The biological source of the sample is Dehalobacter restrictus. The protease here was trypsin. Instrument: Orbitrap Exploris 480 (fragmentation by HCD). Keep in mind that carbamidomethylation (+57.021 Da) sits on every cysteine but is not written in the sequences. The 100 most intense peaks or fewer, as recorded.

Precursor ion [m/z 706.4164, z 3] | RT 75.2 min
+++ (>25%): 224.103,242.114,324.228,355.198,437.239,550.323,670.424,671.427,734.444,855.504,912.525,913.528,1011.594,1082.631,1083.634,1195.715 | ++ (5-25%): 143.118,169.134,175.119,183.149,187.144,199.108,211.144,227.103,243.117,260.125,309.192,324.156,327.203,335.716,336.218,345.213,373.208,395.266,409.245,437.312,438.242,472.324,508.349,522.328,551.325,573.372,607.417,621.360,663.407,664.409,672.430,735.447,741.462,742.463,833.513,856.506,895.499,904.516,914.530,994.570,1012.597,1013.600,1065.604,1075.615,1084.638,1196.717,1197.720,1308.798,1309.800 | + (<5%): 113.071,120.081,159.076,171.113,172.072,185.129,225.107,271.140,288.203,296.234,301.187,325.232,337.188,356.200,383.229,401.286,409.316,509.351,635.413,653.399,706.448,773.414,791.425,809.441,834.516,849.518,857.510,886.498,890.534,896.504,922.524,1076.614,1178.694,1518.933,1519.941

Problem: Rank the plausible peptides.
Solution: ASTIPEPLIIAVGNAPTALIR
Assignment confidence: high

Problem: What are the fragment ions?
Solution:
| m/z | ion |
|---|---|
| 143.118 | internal-AV-CO |
| 159.076 | b2 |
| 171.113 | internal-AV |
| 172.072 | internal-GN |
| 175.119 | y1 |
| 183.149 | internal-IP-CO |
| 185.129 | internal-IA |
| 199.108 | internal-PT |
| 211.144 | internal-IP |
| 227.103 | internal-PE |
| 242.114 | b3-H2O |
| 243.117 | b3-H2O 13C |
| 260.125 | b3 |
| 271.140 | internal-VGN |
| 288.203 | y2 |
| 324.156 | internal-PEP |
| 324.228 | internal-PLI |
| 325.232 | internal-PLI 13C |
| 327.203 | y6-NH3 2+ |
| 335.716 | y6 2+ |
| 336.218 | y6 2+ 13C |
| 345.213 | a4 |
| 355.198 | b4-H2O |
| 356.200 | b4-H2O 13C |
| 373.208 | b4 |
| 383.229 | internal-PTAL |
| 401.286 | y3 |
| 437.239 | internal-IPEP |
| 437.312 | internal-PLII |
| 438.242 | internal-IPEP 13C |
| 472.324 | y4 |
| 508.349 | internal-PLIIA |
| 509.351 | internal-PLIIA 13C |
| 550.323 | internal-PEPLI |
| 551.325 | internal-PEPLI 13C |
| 573.372 | y5 |
| 607.417 | internal-PLIIAV |
| 653.399 | y6-NH3 |
| 663.407 | internal-PEPLII |
| 664.409 | internal-PEPLII 13C |
| 670.424 | y6 |
| 671.427 | y6 13C |
| 672.430 | y6 13C2 |
| 741.462 | y7 |
| 742.463 | y7 13C |
| 791.425 | b8-H2O |
| 809.441 | b8 |
| 855.504 | y8 |
| 856.506 | y8 13C |
| 857.510 | y8 13C2 |
| 895.499 | y9-NH3 |
| 896.504 | y9-NH3 13C |
| 904.516 | b9-H2O |
| 912.525 | y9 |
| 913.528 | y9 13C |
| 914.530 | y9 13C2 |
| 922.524 | b9 |
| 994.570 | y10-NH3 |
| 1011.594 | y10 |
| 1012.597 | y10 13C |
| 1013.600 | y10 13C2 |
| 1065.604 | y11-NH3 |
| 1082.631 | y11 |
| 1083.634 | y11 13C |
| 1084.638 | y11 13C2 |
| 1178.694 | y12-NH3 |
| 1195.715 | y12 |
| 1196.717 | y12 13C |
| 1197.720 | y12 13C2 |
| 1308.798 | y13 |
| 1309.800 | y13 13C |
| 1518.933 | y15 |
| 1519.941 | y15 13C |

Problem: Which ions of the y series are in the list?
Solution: y1, y2, y3, y4, y5, y6, y7, y8, y9, y10, y11, y12, y13 and y15.

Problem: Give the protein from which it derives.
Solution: Precorrin-8X methylmutase (cbiC, A0A857DLU0), residues 125 to 145.